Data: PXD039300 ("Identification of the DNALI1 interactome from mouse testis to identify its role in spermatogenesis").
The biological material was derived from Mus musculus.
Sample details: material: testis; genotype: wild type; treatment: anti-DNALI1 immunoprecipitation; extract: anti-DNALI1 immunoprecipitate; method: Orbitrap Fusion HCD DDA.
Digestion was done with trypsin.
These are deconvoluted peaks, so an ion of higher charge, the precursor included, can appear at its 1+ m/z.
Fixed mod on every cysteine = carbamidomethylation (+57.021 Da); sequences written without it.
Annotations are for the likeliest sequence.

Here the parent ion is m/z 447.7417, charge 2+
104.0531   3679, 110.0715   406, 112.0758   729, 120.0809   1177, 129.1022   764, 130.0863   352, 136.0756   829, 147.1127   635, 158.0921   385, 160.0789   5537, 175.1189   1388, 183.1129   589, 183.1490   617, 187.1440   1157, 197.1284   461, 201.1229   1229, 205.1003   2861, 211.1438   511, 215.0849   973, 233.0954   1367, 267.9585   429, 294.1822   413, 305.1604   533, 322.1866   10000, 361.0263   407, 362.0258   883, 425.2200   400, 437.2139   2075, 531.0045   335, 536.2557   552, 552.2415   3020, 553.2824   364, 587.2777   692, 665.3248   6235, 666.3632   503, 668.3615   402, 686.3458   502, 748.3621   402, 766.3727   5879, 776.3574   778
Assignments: 147.1127: y1 +K, 294.1822: y2 +F, 425.2200: y3 +M, 553.2824: y4 +Q, 666.3632: y5 +I, 748.3621: b6, 129.1022: y1-H2O, 130.0863: y1-NH3, 536.2557: y4-NH3, 201.1229: a2, 104.0531: immonium M, 120.0809: immonium F
First choice: EVIQMFK
Match confidence: very high, 99%
Mods: none | Chemical formula: C41H67N9O11S | Matched intensity: 17% | Bonds covered: 5 of 6 | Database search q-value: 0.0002 | Stretches of unproven order: E1-V2